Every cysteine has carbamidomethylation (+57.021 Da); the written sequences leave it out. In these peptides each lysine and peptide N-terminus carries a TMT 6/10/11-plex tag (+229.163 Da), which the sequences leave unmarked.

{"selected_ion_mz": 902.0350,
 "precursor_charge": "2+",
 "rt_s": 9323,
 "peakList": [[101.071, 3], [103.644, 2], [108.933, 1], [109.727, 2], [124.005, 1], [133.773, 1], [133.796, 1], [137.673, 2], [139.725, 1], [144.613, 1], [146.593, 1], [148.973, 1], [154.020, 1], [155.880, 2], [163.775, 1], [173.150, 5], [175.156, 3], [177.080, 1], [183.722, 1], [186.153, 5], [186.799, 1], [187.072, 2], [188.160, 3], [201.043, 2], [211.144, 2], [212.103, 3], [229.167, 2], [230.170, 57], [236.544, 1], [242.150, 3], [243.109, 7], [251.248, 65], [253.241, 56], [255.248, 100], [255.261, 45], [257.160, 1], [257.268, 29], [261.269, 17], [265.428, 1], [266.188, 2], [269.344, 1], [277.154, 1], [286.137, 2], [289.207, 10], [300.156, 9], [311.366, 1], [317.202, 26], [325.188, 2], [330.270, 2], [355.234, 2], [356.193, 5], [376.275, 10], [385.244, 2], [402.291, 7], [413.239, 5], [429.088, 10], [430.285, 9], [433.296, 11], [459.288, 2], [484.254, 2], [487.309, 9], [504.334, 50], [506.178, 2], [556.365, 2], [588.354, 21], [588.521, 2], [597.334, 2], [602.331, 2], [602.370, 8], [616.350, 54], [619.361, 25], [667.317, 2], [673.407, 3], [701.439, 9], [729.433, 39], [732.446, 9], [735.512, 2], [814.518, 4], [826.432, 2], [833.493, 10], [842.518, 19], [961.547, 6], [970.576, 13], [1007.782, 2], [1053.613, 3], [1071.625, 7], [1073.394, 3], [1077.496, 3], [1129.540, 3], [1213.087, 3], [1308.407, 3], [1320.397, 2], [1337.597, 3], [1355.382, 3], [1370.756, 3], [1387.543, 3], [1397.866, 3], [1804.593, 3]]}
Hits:
1. SLGELIQTLN[Deamidated]AGK [99%]
Elemental formula: C74[13C]8H141N17[15N]2O25
Calculated monoisotopic mass: 1802.0555 Da
Precursor error: -0.0 ppm
Intensity explained: 48%
Backbone bonds with an ion: 12 of 12
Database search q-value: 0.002
Protein's organism: Cyprinodon variegatus
Residues whose order the peaks leave open: none
Explained peaks: {"230.170": "cleaved tag", "616.350": "b4", "504.334": "y3", "729.433": "b5", "317.202": "b1", "619.361": "y4", "588.354": "a4", "842.518": "b6", "970.576": "b7", "433.296": "y2", "289.207": "a1", "833.493": "y6", "376.275": "y1", "701.439": "a5", "487.309": "b3", "732.446": "y5", "430.285": "b2", "300.156": "int. LGE", "1071.625": "b8", "402.291": "a2", "961.547": "y7", "413.239": "int. LGEL", "814.518": "a6", "1053.613": "b8-H2O", "101.071": "immonium Q", "355.234": "int. LIQ", "602.331": "y4-NH3"}

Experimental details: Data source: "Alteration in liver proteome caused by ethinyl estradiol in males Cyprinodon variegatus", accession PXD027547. Sampled organism(s): Cyprinodon variegatus. Sample conditions: run type: fraction series; material: liver; sex: male; TMT mix: 5 ethinyl estradiol 100 ng/L pools and 5 solvent control (DMSO) pools; time: 7 days exposure. Digestion enzyme: trypsin. These spectra were measured on LTQ Orbitrap Elite.